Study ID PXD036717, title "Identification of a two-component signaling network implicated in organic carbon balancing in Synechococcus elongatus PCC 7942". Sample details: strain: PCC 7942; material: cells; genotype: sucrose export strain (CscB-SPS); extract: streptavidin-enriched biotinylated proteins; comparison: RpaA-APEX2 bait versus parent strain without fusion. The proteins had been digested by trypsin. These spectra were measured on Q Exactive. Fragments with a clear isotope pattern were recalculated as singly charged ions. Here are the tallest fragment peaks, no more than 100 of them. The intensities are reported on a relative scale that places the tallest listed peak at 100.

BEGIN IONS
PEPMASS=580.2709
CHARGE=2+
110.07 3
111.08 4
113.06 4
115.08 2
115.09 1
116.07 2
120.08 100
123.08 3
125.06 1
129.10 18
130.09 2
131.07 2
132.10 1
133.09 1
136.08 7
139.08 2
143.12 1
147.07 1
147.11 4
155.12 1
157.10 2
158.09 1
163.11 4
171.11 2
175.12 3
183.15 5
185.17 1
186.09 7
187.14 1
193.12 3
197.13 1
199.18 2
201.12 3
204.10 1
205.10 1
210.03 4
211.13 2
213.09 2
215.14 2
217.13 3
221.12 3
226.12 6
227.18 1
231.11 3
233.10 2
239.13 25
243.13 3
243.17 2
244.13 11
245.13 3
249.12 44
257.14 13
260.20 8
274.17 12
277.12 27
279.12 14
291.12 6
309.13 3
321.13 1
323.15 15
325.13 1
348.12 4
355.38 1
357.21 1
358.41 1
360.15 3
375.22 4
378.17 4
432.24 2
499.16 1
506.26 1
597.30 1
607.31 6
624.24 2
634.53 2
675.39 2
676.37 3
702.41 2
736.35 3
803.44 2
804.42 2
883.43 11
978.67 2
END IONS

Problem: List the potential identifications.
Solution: FEFETMDKL, firm, 99%

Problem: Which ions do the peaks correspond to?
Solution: 120.08: imm F; 132.10: y_1; 205.10: int. TM-CO; 233.10: int. TM; 243.17: y_2-NH3; 244.13: int. DK; 249.12: a_2; 260.20: y_2; 277.12: b_2; 348.12: int. TMD; 357.21: y_3-H2O; 360.15: int. FET-H2O; 375.22: y_3; 378.17: int. FET; 506.26: y_4; 607.31: y_5; 736.35: y_6; 883.43: y_7

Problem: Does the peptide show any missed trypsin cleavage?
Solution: 1, after K8.

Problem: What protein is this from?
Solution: Ribulose bisphosphate carboxylase large chain (cbbL, Q31NB3), residues 464 to 472.

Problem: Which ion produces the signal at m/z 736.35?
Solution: The ion observed at m/z 736.35 is y_6. It represents the last 6 residues (ETMDKL), charge 1+.

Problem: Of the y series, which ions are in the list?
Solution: y1, y2, y3, y4, y5, y6 and y7.